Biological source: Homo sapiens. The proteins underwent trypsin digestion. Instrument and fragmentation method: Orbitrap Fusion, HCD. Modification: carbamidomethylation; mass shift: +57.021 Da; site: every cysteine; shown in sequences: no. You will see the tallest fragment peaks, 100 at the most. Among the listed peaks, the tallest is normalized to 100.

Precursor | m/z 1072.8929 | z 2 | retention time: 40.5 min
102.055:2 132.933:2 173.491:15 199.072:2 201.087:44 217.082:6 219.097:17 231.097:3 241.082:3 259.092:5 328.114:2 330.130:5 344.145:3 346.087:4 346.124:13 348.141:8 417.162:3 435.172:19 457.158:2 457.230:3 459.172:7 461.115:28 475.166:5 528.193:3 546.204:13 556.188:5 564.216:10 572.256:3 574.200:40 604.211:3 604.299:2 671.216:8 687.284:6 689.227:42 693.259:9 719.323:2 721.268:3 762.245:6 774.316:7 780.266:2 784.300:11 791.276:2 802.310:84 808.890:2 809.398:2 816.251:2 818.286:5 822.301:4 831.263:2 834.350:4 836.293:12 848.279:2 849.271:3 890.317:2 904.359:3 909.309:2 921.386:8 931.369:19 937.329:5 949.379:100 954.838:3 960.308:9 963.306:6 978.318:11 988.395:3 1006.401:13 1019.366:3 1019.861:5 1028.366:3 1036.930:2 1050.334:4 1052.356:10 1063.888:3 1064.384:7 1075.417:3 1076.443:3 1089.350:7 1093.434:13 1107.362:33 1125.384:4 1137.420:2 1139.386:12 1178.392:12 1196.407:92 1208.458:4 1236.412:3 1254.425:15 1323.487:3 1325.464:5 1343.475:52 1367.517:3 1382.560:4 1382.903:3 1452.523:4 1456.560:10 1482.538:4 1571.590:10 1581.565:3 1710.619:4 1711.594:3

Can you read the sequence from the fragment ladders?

Charge 2+ and m/z 1072.8929 put the neutral mass of the precursor at 2143.771 Da.

We read the y series from the C-terminus, starting from water plus a proton (19.018):
y2 219.097: +200.079 = a gap that fits A + E (order open)
y3 348.141: +129.044 = E
y4 435.172: +87.031 = S
y5 564.216: +129.044 = E
y6 693.259: +129.043 = E
y7 822.301: +129.042 = E
y8 937.329: +115.028 = D
y9 1052.356: +115.027 = D
y10 1139.386: +87.030 = S
y11 1196.407: +57.021 = G
y12 1343.475: +147.068 = F
y13 1456.560: +113.085 = L/I
y14 1571.590: +115.030 = D
Step from the last y ion to MH+: 573.19 = an unresolved gap

Start at 1.007 (a proton) and follow the b series from the N-terminus:
b? 346.087: +345.080 = an unresolved gap
b? 461.115: +115.028 = D
b? 574.200: +113.085 = L/I
b? 689.227: +115.027 = D
b? 802.310: +113.083 = L/I
b? 949.379: +147.069 = F
b? 1006.401: +57.022 = G
b? 1093.434: +87.033 = S
b? 1208.458: +115.024 = D
b? 1323.487: +115.029 = D
b? 1452.523: +129.036 = E
b? 1581.565: +129.042 = E
b? 1710.619: +129.054 = E

What the steps support is <345.080>DLDLFGSDDEEESE<200.079>; they leave the rest open. Read L as L or I.

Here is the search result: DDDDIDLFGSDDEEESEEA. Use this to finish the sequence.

The gap of 345.080 is DDD, calculated 345.081.
The gap of 200.079 is EA, calculated 200.080.
Peptide mass: 2143.771 Da (calculated).

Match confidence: 99%
Fragment matches:
immonium E 102.055
int(ES-H2O) 199.072
y2-H2O 201.087
int(ES) 217.082
y2 219.097
int(EE-CO) 231.097
int(EE-H2O) 241.082
int(EE) 259.092
int(EES-H2O) 328.114
y3-H2O 330.130
int(DDI) 344.145
b3 346.087
int(EES) 346.124
y3 348.141
y4-H2O 417.162
y4 435.172
int(DIDL) 457.230
int(DDDI) 459.172
b4 461.115
int(EEES) 475.166
y5-H2O 546.204
b5-H2O 556.188
y5 564.216
b5 574.200
b6-H2O 671.216
b6 689.227
y6 693.259
a7 774.316
b7-H2O 784.300
b7 802.310
y7 822.301
a8 921.386
b8-H2O 931.369
y8 937.329
b8 949.379
b9-H2O 988.395
b9 1006.401
y9 1052.356
precursor-H2O^2 1063.888
precursor-NH3^2 1064.384
b10-H2O 1075.417
b10 1093.434
y10 1139.386
y11-H2O 1178.392
y11 1196.407
b11 1208.458
b12 1323.487
y12-H2O 1325.464
y12 1343.475
b13 1452.523
y13 1456.560
y14 1571.590
b14 1581.565
b15 1710.619